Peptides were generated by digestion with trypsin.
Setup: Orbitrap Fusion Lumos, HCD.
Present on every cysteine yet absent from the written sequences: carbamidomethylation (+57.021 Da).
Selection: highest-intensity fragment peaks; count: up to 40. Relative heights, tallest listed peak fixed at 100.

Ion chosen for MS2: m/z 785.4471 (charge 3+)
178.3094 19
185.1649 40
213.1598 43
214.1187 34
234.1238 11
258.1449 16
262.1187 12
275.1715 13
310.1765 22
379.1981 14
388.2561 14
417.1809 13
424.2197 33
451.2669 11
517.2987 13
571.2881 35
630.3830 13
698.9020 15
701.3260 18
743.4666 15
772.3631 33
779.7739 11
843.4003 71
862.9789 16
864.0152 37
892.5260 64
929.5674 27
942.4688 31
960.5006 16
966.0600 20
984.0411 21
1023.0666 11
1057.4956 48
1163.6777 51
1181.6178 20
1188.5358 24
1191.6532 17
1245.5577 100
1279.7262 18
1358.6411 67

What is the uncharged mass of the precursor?
From (m/z − 1.00728) × 3 we get 2353.319 Da.

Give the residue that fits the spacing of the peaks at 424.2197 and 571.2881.
With a residue mass of 147.0684, phenylalanine (F) matches the gap of 147.0684.

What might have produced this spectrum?
(pyro)-QVVNFGPGPAKLPHSVLLEIQK (confident, 99%)

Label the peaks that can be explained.
y17++ at 892.5260, y10 at 1163.6777, y16++ at 864.0152, b5 at 571.2881, int VN at 214.1187, b4 at 424.2197, y8 at 929.5674, b3 at 310.1765, b19++ at 984.0411, y18++ at 966.0600, b12 at 1191.6532, y2-NH3 at 258.1449, b17++ at 862.9789, y6 at 743.4666, y3 at 388.2561, y2 at 275.1715, y4 at 517.2987, y5 at 630.3830, int NF at 262.1187, int PGPAK at 451.2669, int NF-CO at 234.1238, precursor-NH3+++ at 779.7739
Another precursor seems to contribute: IVIGMDVAASEFYR (2+), giving b2 at 213.1598, y5 at 701.3260, y6 at 772.3631, y7 at 843.4003, y8 at 942.4688, y9 at 1057.4956, y10 at 1188.5358, y11 at 1245.5577, y12 at 1358.6411